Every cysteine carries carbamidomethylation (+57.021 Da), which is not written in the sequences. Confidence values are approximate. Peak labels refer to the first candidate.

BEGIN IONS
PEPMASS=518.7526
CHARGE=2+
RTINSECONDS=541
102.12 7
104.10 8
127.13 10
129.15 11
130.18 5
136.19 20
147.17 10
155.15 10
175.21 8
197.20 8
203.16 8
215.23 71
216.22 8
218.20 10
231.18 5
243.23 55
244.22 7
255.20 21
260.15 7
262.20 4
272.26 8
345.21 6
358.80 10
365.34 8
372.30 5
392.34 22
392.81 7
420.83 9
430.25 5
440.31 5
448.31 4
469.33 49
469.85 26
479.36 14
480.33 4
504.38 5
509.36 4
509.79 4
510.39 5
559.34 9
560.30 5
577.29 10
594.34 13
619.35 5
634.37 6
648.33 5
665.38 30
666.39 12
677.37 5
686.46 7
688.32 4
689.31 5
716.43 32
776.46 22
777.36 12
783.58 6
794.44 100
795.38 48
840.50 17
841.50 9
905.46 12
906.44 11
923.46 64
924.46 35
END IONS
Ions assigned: {"147.17": "y1", "218.20": "y2", "365.34": "y3", "479.36": "y4", "594.34": "y5", "665.38": "y6", "794.44": "y7", "923.46": "y8", "243.23": "b2", "372.30": "b3", "129.15": "y1-H2O", "577.29": "y5-NH3", "648.33": "y6-NH3", "776.46": "y7-H2O", "905.46": "y8-H2O", "215.23": "a2", "509.79": "parent-H2O^2", "480.33": "y4 M+1", "666.39": "y6 M+1", "795.38": "y7 M+1", "924.46": "y8 M+1"}
Plausible peptides: {"IEEADNFAK": "confident"}
Mods: none
Elemental formula: C45H69N11O17
Monoisotopic mass: 1035.4873 Da
Share of listed intensity explained: 56%
Protein: Sulfite reductase (Ferredoxin) (Nmar_0679, A9A486)
Position in protein: 23-31
Organism: Nitrosopumilus maritimus
Observed mass: 1035.491 Da
Residues the ladder does not order: none

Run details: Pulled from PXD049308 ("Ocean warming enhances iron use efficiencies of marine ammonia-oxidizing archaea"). The biological material was derived from Nitrosopumilus maritimus SCM1. Digestion was done with trypsin. The instrument used was Orbitrap Fusion. Fragment masses are of low resolution, good to about 0.5 m/z.